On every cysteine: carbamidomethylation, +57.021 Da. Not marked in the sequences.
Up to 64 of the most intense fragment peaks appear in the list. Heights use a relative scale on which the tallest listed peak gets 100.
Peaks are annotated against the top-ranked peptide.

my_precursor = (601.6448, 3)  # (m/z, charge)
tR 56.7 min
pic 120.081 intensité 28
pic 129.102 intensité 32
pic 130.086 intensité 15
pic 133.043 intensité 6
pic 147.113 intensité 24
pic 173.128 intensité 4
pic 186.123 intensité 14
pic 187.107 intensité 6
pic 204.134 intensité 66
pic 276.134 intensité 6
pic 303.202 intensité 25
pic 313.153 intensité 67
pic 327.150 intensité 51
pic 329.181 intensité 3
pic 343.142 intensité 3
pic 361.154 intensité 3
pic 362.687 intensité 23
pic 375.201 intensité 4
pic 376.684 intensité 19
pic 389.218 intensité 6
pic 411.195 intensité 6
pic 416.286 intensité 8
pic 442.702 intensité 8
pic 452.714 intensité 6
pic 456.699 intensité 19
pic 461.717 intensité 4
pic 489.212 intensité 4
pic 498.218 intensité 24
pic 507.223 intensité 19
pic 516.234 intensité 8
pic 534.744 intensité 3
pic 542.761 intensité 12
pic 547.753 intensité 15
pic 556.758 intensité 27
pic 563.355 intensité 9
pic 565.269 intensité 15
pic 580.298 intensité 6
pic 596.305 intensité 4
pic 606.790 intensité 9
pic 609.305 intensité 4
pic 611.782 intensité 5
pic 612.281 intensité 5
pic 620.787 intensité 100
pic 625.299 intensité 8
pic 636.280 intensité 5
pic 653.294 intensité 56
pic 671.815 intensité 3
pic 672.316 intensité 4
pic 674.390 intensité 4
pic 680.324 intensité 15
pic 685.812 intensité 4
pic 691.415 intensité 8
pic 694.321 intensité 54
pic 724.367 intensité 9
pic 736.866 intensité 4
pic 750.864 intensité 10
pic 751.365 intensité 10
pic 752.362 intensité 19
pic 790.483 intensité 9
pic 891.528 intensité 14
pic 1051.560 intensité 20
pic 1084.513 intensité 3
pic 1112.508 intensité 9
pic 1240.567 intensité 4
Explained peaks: 620.787 [b_11++], 204.134 [y_2+], 653.294 [b_6+], 694.321 [b_12++], 327.150 [b_6++], 129.102 [y_1-H2O+], 120.081 [imm F], 556.758 [b_10++], 303.202 [y_3+], 147.113 [y_1+], 1051.560 [y_9+], 507.223 [b_9++], 752.362 [b_7+], 456.699 [b_8++], 376.684 [b_7++], 130.086 [y_1-NH3+], 547.753 [b_10-H2O++], 186.123 [y_2-H2O+], 891.528 [y_8+], 751.365 [b_13++ M+1], 750.864 [b_13++], 1112.508 [b_10+], 790.483 [y_7+], 563.355 [y_5+], 724.367 [a_7+], 691.415 [y_6+], 625.299 [a_6+], 416.286 [y_4+], 516.234 [b_5+], 389.218 [internal-QFL], 133.043 [imm C(cam)], 187.107 [y_2-NH3+], 276.134 [internal-QF], 612.281 [b_11-H2O++ M+1], 611.782 [b_11-H2O++], 489.212 [internal-CTVQ], 685.812 [b_12-NH3++], 375.201 [internal-VQF], 674.390 [y_6-NH3+], 1240.567 [b_11+], 1084.513 [a_10+], 361.154 [internal-VCT], 329.181 [internal-TVQ], 343.142 [internal-VCT-H2O]
Leading candidate: ACRAGHVCTVQFLVGK - high
Formula: C77H127N25O21S2 | Calculated mass: 1801.9080 Da | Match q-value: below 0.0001 | From protein: Ankyrin repeat domain-containing protein 17 isoform X1 (LOC113496677, A0A7E5VUF2) | Position in protein: 599-614 | Order taken from the database: A1-G5

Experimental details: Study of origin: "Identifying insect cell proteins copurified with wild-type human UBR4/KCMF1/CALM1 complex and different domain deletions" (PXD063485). The sample is from Trichoplusia ni. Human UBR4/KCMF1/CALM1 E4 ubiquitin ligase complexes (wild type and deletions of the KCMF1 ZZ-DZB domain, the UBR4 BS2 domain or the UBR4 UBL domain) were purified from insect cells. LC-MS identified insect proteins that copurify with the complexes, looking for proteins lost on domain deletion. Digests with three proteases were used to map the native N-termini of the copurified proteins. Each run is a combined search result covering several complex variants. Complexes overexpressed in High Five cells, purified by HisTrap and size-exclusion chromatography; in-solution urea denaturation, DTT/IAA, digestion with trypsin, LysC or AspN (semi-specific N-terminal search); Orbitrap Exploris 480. Conditions of this sample: strain: High Five cells; material: purified recombinant human UBR4/KCMF1/CALM1 complex with copurified insect proteins; extract: HisTrap affinity and size-exclusion purification. Digested with trypsin. Data were collected with HCD fragmentation on Orbitrap Exploris 480.